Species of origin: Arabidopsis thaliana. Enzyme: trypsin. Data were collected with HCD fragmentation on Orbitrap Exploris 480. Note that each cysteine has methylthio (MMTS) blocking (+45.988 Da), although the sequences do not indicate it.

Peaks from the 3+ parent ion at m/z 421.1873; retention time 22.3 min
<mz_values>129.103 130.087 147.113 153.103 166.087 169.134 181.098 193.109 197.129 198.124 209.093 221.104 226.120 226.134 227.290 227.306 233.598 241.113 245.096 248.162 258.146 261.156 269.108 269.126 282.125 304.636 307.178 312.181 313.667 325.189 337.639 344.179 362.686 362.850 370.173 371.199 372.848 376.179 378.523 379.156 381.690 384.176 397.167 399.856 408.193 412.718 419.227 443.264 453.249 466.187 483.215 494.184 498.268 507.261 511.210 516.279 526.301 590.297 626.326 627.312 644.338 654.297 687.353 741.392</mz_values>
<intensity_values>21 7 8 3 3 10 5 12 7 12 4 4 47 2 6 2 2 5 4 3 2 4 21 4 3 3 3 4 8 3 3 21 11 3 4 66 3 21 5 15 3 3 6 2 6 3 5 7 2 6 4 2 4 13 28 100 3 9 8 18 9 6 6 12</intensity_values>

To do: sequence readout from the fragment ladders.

In neutral form, the 3+ precursor at m/z 421.1873 has a mass of 1260.540 Da.

Reading from the C-terminal end, the y series starts at water plus a proton (19.018):
y1 147.113: +128.095 = K
y2 261.156: +114.043 = N
y3 408.193: +147.037 = M(+15.99)
y4 507.261: +99.068 = V
y5 654.297: +147.036 = M(+15.99)
From: last y ion; to: whole peptide (MH+); difference: 607.25 = a gap of unknown composition

With a proton (1.007) as the starting point, the b ladder from the N-terminus reads:
b2 269.108: +268.101 = maybe H + M; order not shown
b3 397.167: +128.059 = Q
b4 511.210: +114.043 = N

Joining the ladders at b 511.210 and y 654.297: 97.05 = P

So far the sequence reads [268.101 Da]QNPM(ox)VM(ox)NK, with masses in place of the unread parts.

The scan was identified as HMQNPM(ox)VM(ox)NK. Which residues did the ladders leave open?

HM weighs 268.099, for the gap of 268.101.
The peptide's calculated mass is 1260.541 Da.

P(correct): 0.99
Peak identities:
129.103: y1-H2O
130.087: y1-NH3
147.113: y1
241.113: a2
261.156: y2
269.108: b2
304.636: b5^2
344.179: y6-CH4SO^2
376.179: y6^2
379.156: b3-H2O
397.167: b3
399.856: parent-CH4SO^3
408.193: y3
443.264: y4-CH4SO
483.215: a4
494.184: b4-NH3
507.261: y4
511.210: b4
590.297: y5-CH4SO
654.297: y5
687.353: y6-CH4SO